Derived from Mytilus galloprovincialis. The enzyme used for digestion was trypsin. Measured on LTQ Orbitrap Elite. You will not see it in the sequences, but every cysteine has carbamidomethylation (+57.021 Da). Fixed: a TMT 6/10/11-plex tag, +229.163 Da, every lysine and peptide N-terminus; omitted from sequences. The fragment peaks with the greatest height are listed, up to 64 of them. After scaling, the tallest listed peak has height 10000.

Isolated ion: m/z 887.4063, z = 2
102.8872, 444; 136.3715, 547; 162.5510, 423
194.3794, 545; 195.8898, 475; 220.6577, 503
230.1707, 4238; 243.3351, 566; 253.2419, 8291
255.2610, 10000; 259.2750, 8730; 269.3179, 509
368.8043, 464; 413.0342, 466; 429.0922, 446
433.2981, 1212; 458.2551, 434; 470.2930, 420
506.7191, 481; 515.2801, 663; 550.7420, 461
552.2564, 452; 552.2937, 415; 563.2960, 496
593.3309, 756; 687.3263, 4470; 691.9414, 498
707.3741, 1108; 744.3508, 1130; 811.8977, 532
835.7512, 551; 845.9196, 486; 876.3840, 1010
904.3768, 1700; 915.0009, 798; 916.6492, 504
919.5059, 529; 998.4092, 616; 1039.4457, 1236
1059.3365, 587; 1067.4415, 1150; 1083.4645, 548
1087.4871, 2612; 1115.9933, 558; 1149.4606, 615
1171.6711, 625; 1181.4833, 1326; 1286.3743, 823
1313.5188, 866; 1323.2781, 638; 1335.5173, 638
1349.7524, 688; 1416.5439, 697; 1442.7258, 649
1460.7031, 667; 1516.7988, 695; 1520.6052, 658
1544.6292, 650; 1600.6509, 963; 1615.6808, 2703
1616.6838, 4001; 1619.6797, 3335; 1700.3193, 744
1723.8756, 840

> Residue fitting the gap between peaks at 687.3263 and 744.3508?
The two peaks differ by 57.0245; this matches glycine (G), residue mass 57.0215.

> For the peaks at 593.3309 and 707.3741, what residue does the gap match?
The residue matching the gap of 114.0432 is asparagine (N), residue mass 114.0429.

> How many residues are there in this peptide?
14 residues.

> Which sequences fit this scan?
GGGGGGDGCYNCGK (99%)

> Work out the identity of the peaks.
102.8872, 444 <unassigned>; 136.3715, 547 <unassigned>; 162.5510, 423 <unassigned>
194.3794, 545 <unassigned>; 195.8898, 475 <unassigned>; 220.6577, 503 <unassigned>
230.1707, 4238 <whole tag>; 243.3351, 566 <unassigned>; 253.2419, 8291 <unassigned>
255.2610, 10000 <unassigned>; 259.2750, 8730 <unassigned>; 269.3179, 509 <unassigned>
368.8043, 464 <unassigned>; 413.0342, 466 <unassigned>; 429.0922, 446 <unassigned>
433.2981, 1212 <y2>; 458.2551, 434 <b4>; 470.2930, 420 <unassigned>
506.7191, 481 <unassigned>; 515.2801, 663 <b5>; 550.7420, 461 <unassigned>
552.2564, 452 <unassigned>; 552.2937, 415 <unassigned>; 563.2960, 496 <unassigned>
593.3309, 756 <y3>; 687.3263, 4470 <b7>; 691.9414, 498 <unassigned>
707.3741, 1108 <y4>; 744.3508, 1130 <b8>; 811.8977, 532 <unassigned>
835.7512, 551 <unassigned>; 845.9196, 486 <unassigned>; 876.3840, 1010 <a9>
904.3768, 1700 <b9>; 915.0009, 798 <unassigned>; 916.6492, 504 <unassigned>
919.5059, 529 <unassigned>; 998.4092, 616 <unassigned>; 1039.4457, 1236 <a10>
1059.3365, 587 <unassigned>; 1067.4415, 1150 <b10>; 1083.4645, 548 <unassigned>
1087.4871, 2612 <y7>; 1115.9933, 558 <unassigned>; 1149.4606, 615 <unassigned>
1171.6711, 625 <unassigned>; 1181.4833, 1326 <b11>; 1286.3743, 823 <unassigned>
1313.5188, 866 <unassigned>; 1323.2781, 638 <unassigned>; 1335.5173, 638 <unassigned>
1349.7524, 688 <unassigned>; 1416.5439, 697 <unassigned>; 1442.7258, 649 <unassigned>
1460.7031, 667 <unassigned>; 1516.7988, 695 <unassigned>; 1520.6052, 658 <unassigned>
1544.6292, 650 <unassigned>; 1600.6509, 963 <unassigned>; 1615.6808, 2703 <unassigned>
1616.6838, 4001 <unassigned>; 1619.6797, 3335 <unassigned>; 1700.3193, 744 <unassigned>
1723.8756, 840 <unassigned>

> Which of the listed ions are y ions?
y2, y3, y4 and y7.

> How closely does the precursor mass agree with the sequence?
Error in ppm: +0.3 (calculated m/z 887.4061).

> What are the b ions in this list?
b4, b5, b7, b8, b9, b10 and b11.

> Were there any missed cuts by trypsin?
There are none.